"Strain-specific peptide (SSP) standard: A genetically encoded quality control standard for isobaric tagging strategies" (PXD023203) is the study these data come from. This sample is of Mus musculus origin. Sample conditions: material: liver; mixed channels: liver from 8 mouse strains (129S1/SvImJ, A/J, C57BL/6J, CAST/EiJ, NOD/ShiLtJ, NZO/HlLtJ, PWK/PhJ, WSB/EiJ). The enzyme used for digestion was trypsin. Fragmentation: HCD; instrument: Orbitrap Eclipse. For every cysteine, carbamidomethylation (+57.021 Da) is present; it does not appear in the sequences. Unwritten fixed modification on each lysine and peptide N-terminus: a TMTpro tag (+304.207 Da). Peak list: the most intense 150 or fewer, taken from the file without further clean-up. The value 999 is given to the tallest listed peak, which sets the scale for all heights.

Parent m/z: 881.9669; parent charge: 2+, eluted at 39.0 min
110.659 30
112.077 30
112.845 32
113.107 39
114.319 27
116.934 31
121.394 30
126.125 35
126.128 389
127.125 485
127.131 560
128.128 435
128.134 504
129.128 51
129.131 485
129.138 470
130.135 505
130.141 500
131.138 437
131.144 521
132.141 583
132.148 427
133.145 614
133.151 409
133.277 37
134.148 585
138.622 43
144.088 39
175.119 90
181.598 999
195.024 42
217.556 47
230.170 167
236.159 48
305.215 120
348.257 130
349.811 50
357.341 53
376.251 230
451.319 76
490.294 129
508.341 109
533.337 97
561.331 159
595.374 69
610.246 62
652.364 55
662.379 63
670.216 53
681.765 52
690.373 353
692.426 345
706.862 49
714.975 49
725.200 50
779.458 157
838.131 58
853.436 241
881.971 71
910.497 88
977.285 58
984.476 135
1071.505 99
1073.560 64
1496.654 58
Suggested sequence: ANAEYMSPSGK [99%]
Mods: only the fixed ones
Molecular formula: C64[13C]14H125N15[15N]4O24S
Calculated monoisotopic mass: 1761.9217 Da
Mass error: -1.4 ppm
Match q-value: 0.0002
Protein match: Metaxin-2 (Mtx2, O88441)
Protein's organism: Mus musculus
Observed mass: 1761.919 Da
Fragment annotation:
m/z 126.13: reporter
m/z 126.13: reporter
m/z 127.13: reporter
m/z 127.13: reporter
m/z 128.13: reporter
m/z 128.13: reporter
m/z 129.13: reporter
m/z 129.13: reporter
m/z 129.14: reporter
m/z 130.14: reporter
m/z 130.14: reporter
m/z 131.14: reporter
m/z 131.14: reporter
m/z 132.14: reporter
m/z 132.15: reporter
m/z 133.15: reporter
m/z 133.15: reporter
m/z 134.15: reporter
m/z 305.22: cleaved tag
m/z 348.26: a1
m/z 376.25: b1
m/z 451.32: y1
m/z 490.29: b2
m/z 508.34: y2
m/z 533.34: a3
m/z 561.33: b3
m/z 595.37: y3
m/z 662.38: a4
m/z 690.37: b4
m/z 692.43: y4
m/z 779.46: y5
m/z 853.44: b5
m/z 881.97: prec(2+)
m/z 910.50: y6
m/z 984.48: b6
m/z 1071.51: b7
m/z 1073.56: y7